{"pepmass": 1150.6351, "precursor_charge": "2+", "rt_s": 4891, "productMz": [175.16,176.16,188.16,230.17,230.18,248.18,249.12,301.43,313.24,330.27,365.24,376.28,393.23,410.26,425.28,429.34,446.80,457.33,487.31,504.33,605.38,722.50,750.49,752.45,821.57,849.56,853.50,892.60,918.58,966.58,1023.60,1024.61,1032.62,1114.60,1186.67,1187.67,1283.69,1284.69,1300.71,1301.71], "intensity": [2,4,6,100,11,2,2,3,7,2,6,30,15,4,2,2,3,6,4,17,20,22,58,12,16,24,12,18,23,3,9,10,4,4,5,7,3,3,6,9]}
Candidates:
- [TMT6plex]-YK[TMT6plex]VC[Trioxidation]NYGLTFTQK[TMT6plex] [fairly confident, 90%]
Formula: C96[13C]12H169N20[15N]3O29S
Error: +2.8 ppm
Share of listed intensity explained: 82%
Cleavages seen: 12 of 12
Protein: Non-selective voltage-gated ion channel VDAC3 (Vdac3, Q60931)
Precursor neutral mass: 2299.256 Da
Stretches of unproven order: none
Interpreted peaks:
m/z 376.28: y1
m/z 504.33: y2
m/z 605.38: y3
m/z 752.45: y4
m/z 853.50: y5
m/z 966.58: y6
m/z 1023.60: y7
m/z 1186.67: y8
m/z 1300.71: y9
m/z 393.23: b1
m/z 750.49: b2
m/z 849.56: b3
m/z 1114.60: b5
m/z 487.31: y2-NH3
m/z 1283.69: y9-NH3
m/z 365.24: a1
m/z 722.50: a2
m/z 821.57: a3
m/z 249.12: internal-TF
m/z 429.34: internal-K[TMT6plex]V-CO
m/z 457.33: internal-K[TMT6plex]V
m/z 230.17: intact tag
m/z 1024.61: y7 13C
m/z 1187.67: y8 13C
m/z 1284.69: y9-NH3 13C
m/z 1301.71: y9 13C

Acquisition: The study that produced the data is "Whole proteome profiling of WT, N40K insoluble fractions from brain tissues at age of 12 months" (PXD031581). Species sampled: Mus musculus. Experimental condition: run type: fraction series; material: hippocampus; time: 12 months of age; extract: RIPA-insoluble fraction (8 M urea, 2% SDS); tmt mix: wild type and N40K transgenic; fraction: 30. Protease used: trypsin. The spectra come from Q Exactive HF, and fragmentation was by HCD.